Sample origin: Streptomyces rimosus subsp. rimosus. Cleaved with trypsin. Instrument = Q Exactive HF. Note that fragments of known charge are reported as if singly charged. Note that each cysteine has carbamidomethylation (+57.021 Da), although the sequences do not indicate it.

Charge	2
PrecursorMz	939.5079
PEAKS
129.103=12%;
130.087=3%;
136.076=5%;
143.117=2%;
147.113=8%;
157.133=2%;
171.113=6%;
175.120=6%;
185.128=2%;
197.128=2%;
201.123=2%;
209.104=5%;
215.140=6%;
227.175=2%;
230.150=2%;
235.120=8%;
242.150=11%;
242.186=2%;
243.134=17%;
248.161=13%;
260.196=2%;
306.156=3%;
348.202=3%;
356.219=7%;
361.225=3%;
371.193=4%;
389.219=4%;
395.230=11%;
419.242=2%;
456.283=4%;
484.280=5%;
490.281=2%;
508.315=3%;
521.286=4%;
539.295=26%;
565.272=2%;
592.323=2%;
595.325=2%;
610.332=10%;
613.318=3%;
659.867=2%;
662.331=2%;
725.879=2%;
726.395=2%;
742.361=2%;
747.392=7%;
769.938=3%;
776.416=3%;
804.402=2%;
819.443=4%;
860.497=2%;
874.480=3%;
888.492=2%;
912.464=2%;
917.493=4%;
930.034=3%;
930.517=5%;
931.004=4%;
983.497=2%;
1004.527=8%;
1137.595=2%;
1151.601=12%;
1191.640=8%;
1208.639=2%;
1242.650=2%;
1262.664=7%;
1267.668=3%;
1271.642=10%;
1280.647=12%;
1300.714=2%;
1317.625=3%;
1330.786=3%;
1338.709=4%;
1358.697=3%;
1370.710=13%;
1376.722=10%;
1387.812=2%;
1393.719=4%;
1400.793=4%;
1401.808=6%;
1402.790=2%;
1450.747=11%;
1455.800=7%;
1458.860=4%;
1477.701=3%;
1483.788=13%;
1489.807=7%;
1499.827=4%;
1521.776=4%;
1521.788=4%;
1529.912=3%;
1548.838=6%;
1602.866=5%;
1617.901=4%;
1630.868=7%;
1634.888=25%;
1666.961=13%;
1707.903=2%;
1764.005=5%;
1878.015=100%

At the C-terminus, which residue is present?
K = lysine.

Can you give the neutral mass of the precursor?
1877.001 Da = 2 × (m/z − 1.00728).

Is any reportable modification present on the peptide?
Nope.

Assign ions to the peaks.
ion	m/z
y1 +K	147.11
y2 +T	248.16
y3 +F	395.23
y4 +I	508.32
y10	1191.64
y12 +NA	1376.72
y13 +I	1489.81
y15 +AF	1707.90
b2 +VA	171.11
b3 +A	242.15
b4 +F	389.22
b12	1271.64
b13 +V	1370.71
b14 +I	1483.79
b15 +F	1630.87
y1-H2O	129.10
y1-NH3	130.09
y2-H2O	230.15
a2	143.12
a4	361.23
a14	1455.80
a15	1602.87
p-NH3(2+)	931.00
p	1878.02

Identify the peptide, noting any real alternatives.
- VAAFINAPSRDEVIFTK - secure, 99%
Likely interfering peptide: LELAGLEFSVAHAPGHTK, charge 2, m/z 939.00; its peaks: b2 243.13, b3 356.22, b5 484.28, y5 539.30, y6 610.33, y7 747.39, y9 917.49, y10 1004.53, y11 1151.60, b12 1267.67, y12 1280.65, b13 1338.71, y13 1393.72, y14 1450.75, y15 1521.79